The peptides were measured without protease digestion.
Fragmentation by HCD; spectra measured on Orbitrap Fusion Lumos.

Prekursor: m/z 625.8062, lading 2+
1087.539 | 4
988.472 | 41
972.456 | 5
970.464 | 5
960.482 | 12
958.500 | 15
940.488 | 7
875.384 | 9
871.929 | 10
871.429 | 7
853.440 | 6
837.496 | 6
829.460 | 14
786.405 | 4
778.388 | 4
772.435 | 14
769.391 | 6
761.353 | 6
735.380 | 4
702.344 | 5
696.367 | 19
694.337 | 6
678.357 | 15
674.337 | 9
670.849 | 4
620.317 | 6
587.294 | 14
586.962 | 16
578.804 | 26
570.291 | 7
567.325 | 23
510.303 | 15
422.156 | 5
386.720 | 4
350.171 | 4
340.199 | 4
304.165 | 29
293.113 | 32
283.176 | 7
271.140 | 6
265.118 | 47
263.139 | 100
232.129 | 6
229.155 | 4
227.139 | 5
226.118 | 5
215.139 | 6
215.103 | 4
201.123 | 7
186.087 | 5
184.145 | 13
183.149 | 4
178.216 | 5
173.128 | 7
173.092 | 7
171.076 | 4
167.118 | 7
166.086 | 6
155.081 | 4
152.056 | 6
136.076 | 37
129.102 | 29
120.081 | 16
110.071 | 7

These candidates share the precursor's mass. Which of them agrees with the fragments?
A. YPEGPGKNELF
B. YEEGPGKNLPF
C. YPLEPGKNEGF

B.

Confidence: very strong, 99%
Interpreted peaks:
y1: 166.086
y2: 263.139
y7: 772.435
y7^2: 386.720
y8: 829.460
y9: 958.500
y10: 1087.539
b2: 293.113
b3: 422.156
b7: 761.353
b8: 875.384
b9: 988.472
y9-H2O: 940.488
b9-H2O: 970.464
a2: 265.118
a9: 960.482
int GP: 155.081
int PGK: 283.176
int GPGK: 340.199
int PGKNL: 510.303
immonium F: 120.081
immonium Y: 136.076